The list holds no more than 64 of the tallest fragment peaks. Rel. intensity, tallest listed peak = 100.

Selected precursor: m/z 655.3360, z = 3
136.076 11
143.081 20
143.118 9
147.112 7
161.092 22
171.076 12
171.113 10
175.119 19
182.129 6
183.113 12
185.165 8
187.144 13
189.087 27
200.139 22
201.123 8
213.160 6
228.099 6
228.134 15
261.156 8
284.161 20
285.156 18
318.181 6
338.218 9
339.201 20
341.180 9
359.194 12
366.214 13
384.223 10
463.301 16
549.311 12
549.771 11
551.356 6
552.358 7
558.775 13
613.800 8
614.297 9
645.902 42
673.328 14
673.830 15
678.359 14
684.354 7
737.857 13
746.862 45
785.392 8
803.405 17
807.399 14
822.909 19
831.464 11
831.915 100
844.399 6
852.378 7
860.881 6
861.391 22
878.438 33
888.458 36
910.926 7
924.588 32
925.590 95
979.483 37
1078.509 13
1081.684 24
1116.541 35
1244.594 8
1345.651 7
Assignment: STIGLFTQHTAEEFNIR
Assignment confidence: near certain, 99%
Competing matches: none in contention
PTMs: none | Cleavages seen: 13 of 16 | Measured neutral mass: 1962.986 Da
Explained peaks: y1 at 175.119; y4 at 549.311; y5 at 678.359; y6 at 807.399; y7 at 878.438; y8 at 979.483; y9 at 1116.541; y9++ at 558.775; y10 at 1244.594; y11 at 1345.651; y11++ at 673.328; y12++ at 746.862; y13++ at 803.405; y14++ at 831.915; y15++ at 888.458; b2 at 189.087; b4 at 359.194; y9-H2O++ at 549.771; y10-H2O++ at 613.800; y10-NH3++ at 614.297; y12-H2O++ at 737.857; y14-H2O++ at 822.909; b2-H2O at 171.076; b3-H2O at 284.161; b4-H2O at 341.180; a2 at 161.092; internal IG-CO at 143.118; internal IG at 171.113; internal NI-CO at 200.139; internal NI at 228.134; internal GLF at 318.181; y11++ M+1 at 673.830

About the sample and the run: Recorded for this sample: organism: Synechococcus; treatment: cyanophage infection. The protease here was trypsin. How were the spectra acquired? On Q Exactive, using HCD.